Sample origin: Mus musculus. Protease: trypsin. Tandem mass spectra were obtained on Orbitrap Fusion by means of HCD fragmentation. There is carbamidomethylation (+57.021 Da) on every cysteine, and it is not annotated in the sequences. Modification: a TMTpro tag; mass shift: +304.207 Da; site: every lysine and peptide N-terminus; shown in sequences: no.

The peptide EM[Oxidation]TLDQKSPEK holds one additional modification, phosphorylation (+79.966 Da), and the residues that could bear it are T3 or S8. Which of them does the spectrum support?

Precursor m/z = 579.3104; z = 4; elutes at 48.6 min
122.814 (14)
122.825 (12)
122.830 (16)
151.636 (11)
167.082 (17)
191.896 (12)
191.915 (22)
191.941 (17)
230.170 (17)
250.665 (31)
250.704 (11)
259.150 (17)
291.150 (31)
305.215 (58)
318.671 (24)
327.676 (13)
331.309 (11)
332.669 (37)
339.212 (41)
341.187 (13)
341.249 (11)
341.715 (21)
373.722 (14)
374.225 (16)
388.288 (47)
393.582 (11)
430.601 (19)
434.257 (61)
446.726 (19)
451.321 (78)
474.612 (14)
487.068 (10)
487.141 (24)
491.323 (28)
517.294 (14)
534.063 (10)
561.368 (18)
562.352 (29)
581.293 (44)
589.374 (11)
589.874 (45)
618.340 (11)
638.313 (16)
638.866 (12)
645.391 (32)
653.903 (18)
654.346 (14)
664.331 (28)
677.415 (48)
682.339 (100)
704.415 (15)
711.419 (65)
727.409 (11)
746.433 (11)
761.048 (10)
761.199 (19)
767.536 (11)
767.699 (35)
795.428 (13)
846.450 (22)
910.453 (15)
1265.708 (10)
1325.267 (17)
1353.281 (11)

For b3+ at 682.339, b4+ at 795.428 and b5+ at 910.453, S8 gives a match and placement on T3 gives none. The peptide is EM[Oxidation]TLDQKS[Phospho]PEK; the site is S8.

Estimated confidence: high, 99%
Peak labels: 305.215: whole tag | 339.212: y3++ | 373.722: y4-H3PO4++ | 434.257: b1+ | 451.321: y1+ | 517.294: b2-CH4SO+ | 561.368: internal-QK | 562.352: y2-H2O+ | 581.293: b2+ | 589.874: y5-H3PO4++ | 618.340: b3-CH4SO+ | 638.866: y5++ | 653.903: y6-H3PO4++ | 654.346: a3+ | 664.331: b3-H2O+ | 677.415: y3+ | 682.339: b3+ | 711.419: y7-H3PO4++ | 746.433: y4-H3PO4+ | 795.428: b4+ | 846.450: b5-CH4SO+ | 910.453: b5+